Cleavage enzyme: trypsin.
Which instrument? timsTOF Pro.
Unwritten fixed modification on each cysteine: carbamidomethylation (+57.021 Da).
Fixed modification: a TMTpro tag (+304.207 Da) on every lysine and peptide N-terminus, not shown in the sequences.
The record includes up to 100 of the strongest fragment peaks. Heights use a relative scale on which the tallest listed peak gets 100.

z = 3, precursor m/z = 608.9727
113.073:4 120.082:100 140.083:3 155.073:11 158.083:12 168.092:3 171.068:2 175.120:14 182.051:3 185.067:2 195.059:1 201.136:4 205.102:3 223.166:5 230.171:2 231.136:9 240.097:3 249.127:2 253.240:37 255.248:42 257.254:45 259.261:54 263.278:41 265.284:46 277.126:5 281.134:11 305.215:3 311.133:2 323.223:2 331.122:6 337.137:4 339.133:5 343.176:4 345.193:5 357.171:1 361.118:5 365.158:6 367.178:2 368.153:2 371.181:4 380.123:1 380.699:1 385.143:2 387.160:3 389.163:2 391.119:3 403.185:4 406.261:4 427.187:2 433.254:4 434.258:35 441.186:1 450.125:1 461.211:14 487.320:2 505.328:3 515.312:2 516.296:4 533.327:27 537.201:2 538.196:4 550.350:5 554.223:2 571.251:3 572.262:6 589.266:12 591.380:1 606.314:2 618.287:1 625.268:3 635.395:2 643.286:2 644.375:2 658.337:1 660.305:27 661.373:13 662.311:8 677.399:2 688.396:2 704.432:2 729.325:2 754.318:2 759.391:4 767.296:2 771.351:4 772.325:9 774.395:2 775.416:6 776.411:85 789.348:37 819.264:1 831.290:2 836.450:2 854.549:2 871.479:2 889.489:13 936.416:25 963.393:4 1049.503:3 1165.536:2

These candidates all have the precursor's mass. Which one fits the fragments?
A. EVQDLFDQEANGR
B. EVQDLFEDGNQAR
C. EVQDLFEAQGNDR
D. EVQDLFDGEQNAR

Answer: C
The b and y ions that match come to 9 for A, 10 for B, 12 for C and 9 for D.

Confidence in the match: almost certain, 99%
Peaks accounted for: 120.08 Imm-F; 175.12 y(1); 305.22 whole tag; 387.16 y(3)-NH3; 406.26 a(1); 434.26 b(1); 461.21 y(4); 505.33 a(2); 515.31 b(2)-H2O; 533.33 b(2); 571.25 y(5)-H2O; 589.27 y(5); 643.29 y(6)-NH3; 660.31 y(6); 661.37 b(3); 759.39 b(4)-NH3; 772.33 y(7)-NH3; 776.41 b(4); 789.35 y(7); 871.48 b(5)-H2O; 889.49 b(5); 936.42 y(8); 1049.50 y(9)